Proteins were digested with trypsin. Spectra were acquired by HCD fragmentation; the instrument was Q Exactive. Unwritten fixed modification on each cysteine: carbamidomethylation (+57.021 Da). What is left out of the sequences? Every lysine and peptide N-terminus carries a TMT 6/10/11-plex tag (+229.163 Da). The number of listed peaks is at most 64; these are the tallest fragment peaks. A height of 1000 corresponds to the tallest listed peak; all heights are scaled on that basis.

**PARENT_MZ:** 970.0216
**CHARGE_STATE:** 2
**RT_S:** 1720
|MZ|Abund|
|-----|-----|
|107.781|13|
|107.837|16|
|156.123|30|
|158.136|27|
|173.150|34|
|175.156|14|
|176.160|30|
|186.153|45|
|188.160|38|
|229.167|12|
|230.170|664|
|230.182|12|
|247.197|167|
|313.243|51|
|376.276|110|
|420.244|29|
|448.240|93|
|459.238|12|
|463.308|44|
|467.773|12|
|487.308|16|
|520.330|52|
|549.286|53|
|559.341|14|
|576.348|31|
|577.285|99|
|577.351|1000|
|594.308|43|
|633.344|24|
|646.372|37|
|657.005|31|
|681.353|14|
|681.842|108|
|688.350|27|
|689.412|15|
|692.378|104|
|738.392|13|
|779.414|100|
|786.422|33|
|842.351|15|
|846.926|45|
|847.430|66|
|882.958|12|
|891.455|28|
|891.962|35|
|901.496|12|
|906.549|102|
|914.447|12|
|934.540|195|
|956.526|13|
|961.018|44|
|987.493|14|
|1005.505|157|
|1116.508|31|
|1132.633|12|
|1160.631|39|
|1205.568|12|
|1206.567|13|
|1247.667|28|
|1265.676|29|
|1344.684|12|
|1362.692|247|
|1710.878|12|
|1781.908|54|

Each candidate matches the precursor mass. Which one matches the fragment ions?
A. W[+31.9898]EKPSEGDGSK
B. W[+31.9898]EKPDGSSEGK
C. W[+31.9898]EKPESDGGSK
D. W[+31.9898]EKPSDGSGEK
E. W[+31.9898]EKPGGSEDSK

The peptide is W[+31.9898]EKPESDGGSK (C).

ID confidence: 0.90
Explained peaks: 230.170: cleaved tag; 376.276: y1; 420.244: a1; 448.240: b1; 463.308: y2; 487.308: internal EK; 520.330: y3; 549.286: a2; 559.341: y4-18; 577.285: b2; 577.351: y4; 692.378: y5; 779.414: y6; 906.549: a3; 934.540: b3; 961.018: parent-18^2; 987.493: y8-18; 1005.505: y8; 1132.633: a5; 1160.631: b5; 1247.667: b6; 1344.684: b7-18; 1362.692: b7